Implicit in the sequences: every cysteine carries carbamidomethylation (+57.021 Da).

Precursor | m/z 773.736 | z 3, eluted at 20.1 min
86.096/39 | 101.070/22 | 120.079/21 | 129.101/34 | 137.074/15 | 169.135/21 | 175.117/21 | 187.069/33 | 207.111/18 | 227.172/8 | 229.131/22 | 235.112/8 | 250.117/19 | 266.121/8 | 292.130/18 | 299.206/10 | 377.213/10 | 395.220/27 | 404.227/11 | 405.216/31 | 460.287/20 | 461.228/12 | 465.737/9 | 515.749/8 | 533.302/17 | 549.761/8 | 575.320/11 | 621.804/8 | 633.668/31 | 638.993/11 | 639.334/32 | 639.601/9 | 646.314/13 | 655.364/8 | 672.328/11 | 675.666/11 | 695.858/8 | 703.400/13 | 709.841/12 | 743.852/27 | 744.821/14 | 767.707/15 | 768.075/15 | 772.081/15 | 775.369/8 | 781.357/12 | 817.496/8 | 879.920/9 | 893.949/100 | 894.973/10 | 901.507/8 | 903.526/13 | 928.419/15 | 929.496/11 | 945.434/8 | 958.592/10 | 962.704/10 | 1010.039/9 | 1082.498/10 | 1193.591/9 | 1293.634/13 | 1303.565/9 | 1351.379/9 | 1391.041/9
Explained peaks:
  893.949 y(16)^2
  86.096 immonium L/I
  405.216 b(4)
  743.852 b(14)-NH3^2
  229.131 y(2)-NH3
  175.117 y(1)
  460.287 y(4)
  207.111 a(2)
  292.130 b(3)
  533.302 b(5)
  768.075 p-NH3^3
  903.526 y(8)
  1293.634 y(11)
  703.400 y(6)
  575.320 y(5)
  929.496 b(9)
  299.206 internal-GLK
  235.112 b(2)
  901.507 a(9)
  695.858 y(12)^2
Call: YAGLKPGELPTCESLKDTIAR (0.99)
Modifications: only the fixed ones
Molecular formula: C101H167N27O33S
Calculated mass: 2318.1940 Da
Explained intensity: 41%
Cleavages seen: 11 of 20
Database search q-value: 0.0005
Protein match: Phosphoglycerate mutase (PGAM2, A0A9L0TKB5)
Species: Equus caballus
Measured neutral mass: 2318.186 Da

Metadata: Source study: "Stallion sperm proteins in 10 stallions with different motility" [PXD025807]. Source organism: Equus caballus. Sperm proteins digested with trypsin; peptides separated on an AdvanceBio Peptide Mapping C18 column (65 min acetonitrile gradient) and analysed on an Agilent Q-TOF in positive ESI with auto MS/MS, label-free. Recorded for this sample: material: spermatozoa; method: reversed-phase UHPLC, positive ESI, Q-TOF, auto MS/MS, label-free. Digestion protease: trypsin. The spectra were recorded with CID fragmentation.